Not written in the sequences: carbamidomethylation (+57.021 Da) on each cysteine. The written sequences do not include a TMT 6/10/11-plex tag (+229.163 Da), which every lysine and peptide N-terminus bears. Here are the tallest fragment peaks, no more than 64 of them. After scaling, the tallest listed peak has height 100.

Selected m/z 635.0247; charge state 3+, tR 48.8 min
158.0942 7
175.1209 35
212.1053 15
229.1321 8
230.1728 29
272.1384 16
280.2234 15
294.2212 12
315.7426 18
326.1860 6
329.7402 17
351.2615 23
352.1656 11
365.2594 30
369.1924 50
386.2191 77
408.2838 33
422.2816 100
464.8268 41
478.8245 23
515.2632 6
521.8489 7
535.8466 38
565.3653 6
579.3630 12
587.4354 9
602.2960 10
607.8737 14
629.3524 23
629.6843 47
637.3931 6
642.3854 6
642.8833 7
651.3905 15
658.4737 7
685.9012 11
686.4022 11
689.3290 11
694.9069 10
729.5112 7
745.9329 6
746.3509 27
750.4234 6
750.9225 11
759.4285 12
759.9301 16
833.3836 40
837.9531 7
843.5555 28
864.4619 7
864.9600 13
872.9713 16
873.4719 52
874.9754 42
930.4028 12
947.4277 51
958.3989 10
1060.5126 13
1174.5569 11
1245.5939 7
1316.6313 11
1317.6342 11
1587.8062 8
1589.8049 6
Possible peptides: {"KAANINSGSSEPNR": "99%"}
Precursor error: +10.4 ppm
Explained intensity: 73%
Cleavages seen: 12 of 13
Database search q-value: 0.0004
Order taken from the database: P12-N13
Peak identities:
158.0942 7 y1-NH3
175.1209 35 y1
212.1053 15 internal-PN
229.1321 8 none
230.1728 29 cleaved tag
272.1384 16 y2-NH3
280.2234 15 none
294.2212 12 b1^2
315.7426 18 none
326.1860 6 none
329.7402 17 b2^2
351.2615 23 none
352.1656 11 none
365.2594 30 b3^2
369.1924 50 y3-NH3
386.2191 77 y3
408.2838 33 none
422.2816 100 b4^2
464.8268 41 none
478.8245 23 b5^2
515.2632 6 y4
521.8489 7 none
535.8466 38 b6^2
565.3653 6 none
579.3630 12 b7^2
587.4354 9 b1
602.2960 10 y5
607.8737 14 b8^2
629.3524 23 parent-NH3^3
629.6843 47 parent-NH3^3 13C
637.3931 6 none
642.3854 6 b9-H2O^2
642.8833 7 b9-NH3^2
651.3905 15 b9^2
658.4737 7 b2
685.9012 11 b10-H2O^2
686.4022 11 b10-H2O^2 13C
689.3290 11 y6
694.9069 10 b10^2
729.5112 7 b3
745.9329 6 none
746.3509 27 y7
750.4234 6 b11-H2O^2
750.9225 11 b11-NH3^2
759.4285 12 b11^2
759.9301 16 b11^2 13C
833.3836 40 y8
837.9531 7 none
843.5555 28 b4
864.4619 7 none
864.9600 13 none
872.9713 16 none
873.4719 52 none
874.9754 42 none
930.4028 12 y9-NH3
947.4277 51 y9
958.3989 10 none
1060.5126 13 y10
1174.5569 11 y11
1245.5939 7 y12
1316.6313 11 y13
1317.6342 11 y13 13C
1587.8062 8 none
1589.8049 6 none

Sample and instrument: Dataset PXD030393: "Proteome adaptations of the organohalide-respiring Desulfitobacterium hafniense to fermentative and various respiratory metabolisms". Organism(s): Desulfitobacterium hafniense DCB-2. Recorded for this sample: strain: DCB-2; material: cells; extract: OFF-Gel peptide fraction; fraction: 12. For digestion, trypsin was used. Instrument: Orbitrap Fusion Lumos (fragmentation by HCD).